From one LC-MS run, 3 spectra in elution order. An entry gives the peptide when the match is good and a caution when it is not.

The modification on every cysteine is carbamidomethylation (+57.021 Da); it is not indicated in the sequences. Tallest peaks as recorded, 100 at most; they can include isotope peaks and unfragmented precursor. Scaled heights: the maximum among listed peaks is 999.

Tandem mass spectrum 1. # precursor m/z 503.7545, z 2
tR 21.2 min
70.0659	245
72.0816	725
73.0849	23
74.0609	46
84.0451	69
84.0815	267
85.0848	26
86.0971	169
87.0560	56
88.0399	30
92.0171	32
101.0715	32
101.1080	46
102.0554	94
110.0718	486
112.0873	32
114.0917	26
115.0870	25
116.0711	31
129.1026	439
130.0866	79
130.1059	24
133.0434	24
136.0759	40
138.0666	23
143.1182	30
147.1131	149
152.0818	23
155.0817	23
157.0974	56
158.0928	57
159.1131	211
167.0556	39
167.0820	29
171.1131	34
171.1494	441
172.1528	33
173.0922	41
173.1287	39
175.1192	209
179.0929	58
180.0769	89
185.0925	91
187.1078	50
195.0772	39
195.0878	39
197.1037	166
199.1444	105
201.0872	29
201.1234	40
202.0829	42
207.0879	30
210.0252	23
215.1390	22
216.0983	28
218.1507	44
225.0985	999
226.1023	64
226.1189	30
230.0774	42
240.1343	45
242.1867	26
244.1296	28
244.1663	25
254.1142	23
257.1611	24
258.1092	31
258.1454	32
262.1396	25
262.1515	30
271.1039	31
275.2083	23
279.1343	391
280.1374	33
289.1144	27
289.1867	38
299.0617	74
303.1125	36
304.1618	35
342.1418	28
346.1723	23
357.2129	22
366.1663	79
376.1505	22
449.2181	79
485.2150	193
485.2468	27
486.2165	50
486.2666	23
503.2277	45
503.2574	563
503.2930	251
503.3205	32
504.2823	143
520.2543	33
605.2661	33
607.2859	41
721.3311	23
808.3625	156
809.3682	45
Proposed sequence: VVSNSACAAK
How sure: 98%
Ions assigned: 147.1131 y1, 218.1507 y2, 289.1867 y3, 449.2181 y4, 520.2543 y5, 607.2859 y6, 721.3311 y7, 808.3625 y8, 199.1444 b2, 129.1026 y1-H2O, 130.0866 y1-NH3, 201.1234 y2-NH3, 171.1494 a2, 271.1039 int. SNS-H2O, 289.1144 int. SNS, 303.1125 int. ACA, 72.0816 immonium V, 84.0815 immonium K-NH3, 87.0560 immonium N, 101.1080 immonium K, 133.0434 immonium C(cam), 73.0849 immonium V iso1, 85.0848 immonium K-NH3 iso1, 130.1059 y1-H2O iso1, 172.1528 a2 iso1, 809.3682 y8 iso1

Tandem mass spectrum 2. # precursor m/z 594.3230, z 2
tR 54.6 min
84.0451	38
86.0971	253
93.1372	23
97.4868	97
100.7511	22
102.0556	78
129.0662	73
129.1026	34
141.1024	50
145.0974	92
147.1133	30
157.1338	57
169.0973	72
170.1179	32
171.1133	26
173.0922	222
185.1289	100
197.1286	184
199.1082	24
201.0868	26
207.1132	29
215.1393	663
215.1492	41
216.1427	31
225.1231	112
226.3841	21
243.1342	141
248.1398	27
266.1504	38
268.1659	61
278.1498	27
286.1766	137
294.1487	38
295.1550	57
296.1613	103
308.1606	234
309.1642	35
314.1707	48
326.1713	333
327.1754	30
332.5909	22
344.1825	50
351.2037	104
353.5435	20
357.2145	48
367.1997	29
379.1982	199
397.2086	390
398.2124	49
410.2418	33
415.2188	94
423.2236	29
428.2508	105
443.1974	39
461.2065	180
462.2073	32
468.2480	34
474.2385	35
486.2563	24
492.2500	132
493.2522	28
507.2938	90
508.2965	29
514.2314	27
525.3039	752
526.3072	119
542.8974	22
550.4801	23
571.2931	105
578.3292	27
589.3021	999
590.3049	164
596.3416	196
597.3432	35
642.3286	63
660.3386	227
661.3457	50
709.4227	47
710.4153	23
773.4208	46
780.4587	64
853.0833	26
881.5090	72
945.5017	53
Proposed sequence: EITALAPPTM[Oxidation]K
How sure: 65%
Lower-ranked matches: EITALAPP[Oxidation]TMK (confidence 10%); none of these (confidence 25%)
The fragments leave the site open.
Ions assigned (first sequence): 147.1133 y1, 294.1487 y2, 492.2500 y4, 589.3021 y5, 295.1550 y5^2, 660.3386 y6, 773.4208 y7, 945.5017 y9, 243.1342 b2, 344.1825 b3, 415.2188 b4, 129.1026 y1-H2O, 428.2508 y4-CH4SO, 474.2385 y4-H2O, 525.3039 y5-CH4SO, 571.2931 y5-H2O, 596.3416 y6-CH4SO, 642.3286 y6-H2O, 709.4227 y7-CH4SO, 780.4587 y8-CH4SO, 881.5090 y9-CH4SO, 225.1231 b2-H2O, 326.1713 b3-H2O, 397.2086 b4-H2O, 102.0556 a1, 215.1393 a2, 141.1024 int. AP-CO, 145.0974 int. TA-CO, 157.1338 int. AL-CO, 169.0973 int. AP, 171.1133 int. PT-CO, 173.0922 int. TA, 185.1289 int. AL, 199.1082 int. PT, 266.1504 int. APP, 268.1659 int. ITA-H2O, 278.1498 int. PPT-H2O, 286.1766 int. ITA, 296.1613 int. PPT, 357.2145 int. TALA, 367.1997 int. APPT, 443.1974 int. PPTM[Oxidation], 84.0451 immonium E-H2O, 86.0971 immonium L/I, 216.1427 a2 iso1, 327.1754 b3-H2O iso1, 398.2124 b4-H2O iso1, 493.2522 y4 iso1, 526.3072 y5-CH4SO iso1, 590.3049 y5 iso1, 597.3432 y6-CH4SO iso1, 661.3457 y6 iso1

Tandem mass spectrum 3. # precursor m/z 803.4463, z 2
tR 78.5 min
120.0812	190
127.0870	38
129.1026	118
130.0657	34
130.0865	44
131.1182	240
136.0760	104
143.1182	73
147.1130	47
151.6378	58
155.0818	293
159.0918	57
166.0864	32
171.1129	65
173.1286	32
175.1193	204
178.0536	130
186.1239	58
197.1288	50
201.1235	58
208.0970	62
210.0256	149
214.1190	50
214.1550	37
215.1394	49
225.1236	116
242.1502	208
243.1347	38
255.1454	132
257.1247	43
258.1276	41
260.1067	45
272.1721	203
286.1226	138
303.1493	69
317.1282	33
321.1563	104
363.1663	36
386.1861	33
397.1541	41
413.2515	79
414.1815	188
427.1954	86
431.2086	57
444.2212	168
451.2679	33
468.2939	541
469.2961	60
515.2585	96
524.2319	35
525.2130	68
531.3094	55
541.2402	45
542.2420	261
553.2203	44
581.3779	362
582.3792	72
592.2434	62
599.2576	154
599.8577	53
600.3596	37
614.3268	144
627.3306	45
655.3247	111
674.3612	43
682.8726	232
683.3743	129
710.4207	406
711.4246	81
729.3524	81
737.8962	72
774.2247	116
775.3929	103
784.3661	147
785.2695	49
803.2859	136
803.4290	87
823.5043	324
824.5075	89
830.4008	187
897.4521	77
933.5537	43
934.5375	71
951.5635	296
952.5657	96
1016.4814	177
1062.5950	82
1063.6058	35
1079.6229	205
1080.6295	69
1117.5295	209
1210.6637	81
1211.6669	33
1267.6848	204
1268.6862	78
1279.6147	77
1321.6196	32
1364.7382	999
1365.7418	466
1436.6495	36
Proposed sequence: IQPGMQQLE[Methyl]VPVPR
How sure: 25%
Lower-ranked matches: none of these (confidence 75%)
Ions assigned: 175.1193 y1, 272.1721 y2, 468.2939 y4, 710.4207 y6, 823.5043 y7, 951.5635 y8, 1079.6229 y9, 1210.6637 y10, 1267.6848 y11, 1364.7382 y12, 682.8726 y12^2, 242.1502 b2, 655.3247 b6, 255.1454 y2-NH3, 451.2679 y4-NH3, 933.5537 y8-H2O, 934.5375 y8-NH3, 1062.5950 y9-NH3, 531.3094 y9-H2O^2, 674.3612 y12-NH3^2, 737.8962 y13-H2O^2, 225.1236 b2-NH3, 214.1550 a2, 627.3306 a6, 127.0870 int. PG-CO, 155.0818 int. PG, 197.1288 int. VP, 215.1394 int. E[Methyl]V-CO, 243.1347 int. E[Methyl]V, 257.1247 int. QQ, 260.1067 int. MQ, 286.1226 int. PGM, 317.1282 int. GMQ, 414.1815 int. QPGM, 542.2420 int. PGMQQ, 469.2961 y4 iso1, 683.3743 y12^2 iso1, 711.4246 y6 iso1, 824.5075 y7 iso1, 952.5657 y8 iso1, 1063.6058 y9-NH3 iso1, 1080.6295 y9 iso1, 1211.6669 y10 iso1, 1268.6862 y11 iso1, 1365.7418 y12 iso1

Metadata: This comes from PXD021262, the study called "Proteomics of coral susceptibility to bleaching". Experimental condition: organism: Montipora capitata; material: coral tissue and skeletal matrix. The proteins had been digested by trypsin. MS instrument: Q Exactive | fragmentation: HCD.